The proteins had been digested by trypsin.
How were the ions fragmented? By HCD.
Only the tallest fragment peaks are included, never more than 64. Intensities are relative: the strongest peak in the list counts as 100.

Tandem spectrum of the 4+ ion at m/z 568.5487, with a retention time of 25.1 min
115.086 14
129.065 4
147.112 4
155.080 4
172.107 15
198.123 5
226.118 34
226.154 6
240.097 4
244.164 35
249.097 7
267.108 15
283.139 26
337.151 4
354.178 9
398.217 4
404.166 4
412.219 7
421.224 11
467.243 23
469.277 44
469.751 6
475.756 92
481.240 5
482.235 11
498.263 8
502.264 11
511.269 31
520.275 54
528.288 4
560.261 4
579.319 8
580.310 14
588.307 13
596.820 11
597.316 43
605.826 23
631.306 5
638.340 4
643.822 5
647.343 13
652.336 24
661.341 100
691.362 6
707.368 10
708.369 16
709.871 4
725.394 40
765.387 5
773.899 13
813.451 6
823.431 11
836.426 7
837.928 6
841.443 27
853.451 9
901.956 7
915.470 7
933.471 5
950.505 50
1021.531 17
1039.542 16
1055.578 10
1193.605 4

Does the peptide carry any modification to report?
No, there is none to report.

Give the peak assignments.
147.112: y1 +K, 244.164: y2 +P, 469.277: y4 +PQ, 725.394: y6 +QQ, 853.451: y7 +Q, 950.505: y8 +P, 475.756: y8^2+, 267.108: b2 +EH, 404.166: b3 +H, 631.306: b5 +RA, 841.443: b7 +PL, 421.224: b7^2+, 469.751: b8^2+ +P, 1039.542: b9 +T, 520.275: b9^2+, 597.316: b11^2+ +PG, 661.341: b12^2+ +Q, 709.871: b13^2+ +P, 773.899: b14^2+ +Q, 837.928: b15^2+ +Q, 901.956: b16^2+ +Q, 226.154: y2-18, 580.310: y5-17, 708.369: y6-17, 836.426: y7-17, 933.471: y8-17, 467.243: y8-17^2+, 249.097: b2-18, 823.431: b7-18, 412.219: b7-18^2+, 1021.531: b9-18, 511.269: b9-18^2+, 588.307: b11-18^2+, 652.336: b12-18^2+, 765.387: b14-17^2+, 813.451: a7, 155.080: internal PG, 198.123: internal QP-28, 226.118: internal QP, 283.139: internal PGQ, 354.178: internal QPQ, 481.240: internal PTPGQ, 482.235: internal QPQQ, 502.264: internal HHRA

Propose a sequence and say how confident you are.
{"EHHRAPLPTPGQPQQQPQPK": "very high, 99%"}